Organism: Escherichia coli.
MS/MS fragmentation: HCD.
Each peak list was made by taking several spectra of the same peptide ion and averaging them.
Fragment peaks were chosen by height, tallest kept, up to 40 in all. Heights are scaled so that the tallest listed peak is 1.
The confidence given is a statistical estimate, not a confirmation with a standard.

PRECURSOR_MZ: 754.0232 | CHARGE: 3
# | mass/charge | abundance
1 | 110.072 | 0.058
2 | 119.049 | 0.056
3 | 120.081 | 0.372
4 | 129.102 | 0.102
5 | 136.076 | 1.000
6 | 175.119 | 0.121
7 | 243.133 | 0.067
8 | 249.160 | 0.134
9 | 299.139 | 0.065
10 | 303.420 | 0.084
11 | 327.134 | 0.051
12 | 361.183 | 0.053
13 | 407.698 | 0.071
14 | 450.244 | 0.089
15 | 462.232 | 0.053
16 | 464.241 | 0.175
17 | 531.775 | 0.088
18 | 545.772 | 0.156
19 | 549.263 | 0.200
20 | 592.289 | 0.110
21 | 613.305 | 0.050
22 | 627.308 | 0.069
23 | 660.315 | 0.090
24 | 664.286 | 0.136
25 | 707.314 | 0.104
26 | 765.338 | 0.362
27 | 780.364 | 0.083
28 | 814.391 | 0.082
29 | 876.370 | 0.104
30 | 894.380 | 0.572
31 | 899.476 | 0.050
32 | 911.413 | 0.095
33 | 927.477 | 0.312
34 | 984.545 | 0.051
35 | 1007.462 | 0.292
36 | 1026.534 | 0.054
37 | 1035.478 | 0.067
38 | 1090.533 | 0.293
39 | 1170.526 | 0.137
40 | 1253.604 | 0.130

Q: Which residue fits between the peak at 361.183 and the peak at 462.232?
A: They sit 101.049 apart, and that matches threonine (T) (residue mass 101.048).

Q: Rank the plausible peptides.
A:
  M[Oxidation]ENRLPGLYYIETDSTGER	0.99

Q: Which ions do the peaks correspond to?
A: {"Imm-Y": 136.076, "y8": 894.380, "y7": 765.338, "b8": 927.477, "b9": 1090.533, "y9": 1007.462, "y5": 549.263, "b8++": 464.241, "b9++": 545.772, "y10": 1170.526, "y6": 664.286, "b10": 1253.604, "y1": 175.119, "y8-H2O": 876.370, "b5": 660.315, "b7": 814.391, "b7++": 407.698, "b10++": 627.308, "IE internal": 243.133, "b9-CH4SO": 1026.534, "y4": 462.232, "y3": 361.183, "b3-CH4SO": 327.134, "a8": 899.476}

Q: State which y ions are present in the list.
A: y1, y3, y4, y5, y6, y7, y8, y9 and y10.

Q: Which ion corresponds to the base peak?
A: Identity of m/z 136.076: Imm-Y - the immonium ion of tyrosine.

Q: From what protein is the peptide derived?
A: 2-dehydro-3-deoxygluconokinase (kdgK, P37647), residues 80 to 98.

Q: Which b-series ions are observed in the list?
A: b5, b7, b8, b9 and b10.